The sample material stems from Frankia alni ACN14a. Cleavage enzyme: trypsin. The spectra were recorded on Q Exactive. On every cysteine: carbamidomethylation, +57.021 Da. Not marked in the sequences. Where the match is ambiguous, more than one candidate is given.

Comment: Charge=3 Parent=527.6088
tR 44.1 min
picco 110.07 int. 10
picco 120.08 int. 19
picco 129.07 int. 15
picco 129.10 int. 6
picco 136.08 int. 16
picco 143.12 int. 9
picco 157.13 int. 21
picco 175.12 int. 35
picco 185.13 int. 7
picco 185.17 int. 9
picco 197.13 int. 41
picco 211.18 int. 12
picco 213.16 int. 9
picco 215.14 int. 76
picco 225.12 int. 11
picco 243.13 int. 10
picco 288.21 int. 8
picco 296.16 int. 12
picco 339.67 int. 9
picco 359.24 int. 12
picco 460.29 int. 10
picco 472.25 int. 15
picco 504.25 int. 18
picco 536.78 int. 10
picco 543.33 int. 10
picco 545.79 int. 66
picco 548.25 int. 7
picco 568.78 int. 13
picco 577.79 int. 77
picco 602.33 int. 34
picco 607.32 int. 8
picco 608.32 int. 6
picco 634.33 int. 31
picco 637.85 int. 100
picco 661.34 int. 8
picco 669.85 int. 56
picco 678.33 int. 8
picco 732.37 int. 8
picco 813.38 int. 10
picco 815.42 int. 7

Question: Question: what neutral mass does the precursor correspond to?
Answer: The calculation (m/z − 1.00728) × 3 returns 1579.805 Da.

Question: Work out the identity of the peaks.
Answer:
mz,ion
175.12,y1 +R
288.21,y2 +L
359.24,y3 +A
460.29,y4 +T
607.32,y5 +M[Oxidation]
504.25,y8++ +RED
577.79,y9++ +F
634.33,y10++ +L
669.85,y11++ +A
243.13,b2 +EI
543.33,y5-CH4SO
472.25,y8-CH4SO++
545.79,y9-CH4SO++
568.78,y9-H2O++
602.33,y10-CH4SO++
637.85,y11-CH4SO++
661.34,y11-NH3++
225.12,b2-H2O
296.16,b3-H2O
215.14,a2
157.13,int IA-CO
185.13,int IA
548.25,int FRED
120.08,immonium F

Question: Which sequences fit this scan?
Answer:
  EIALFREDM[Oxidation]TALR (very high, 99%)

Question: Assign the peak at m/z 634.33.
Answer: m/z 634.33 = y10++; the last 10 residues (LFREDMTALR), charge 2+.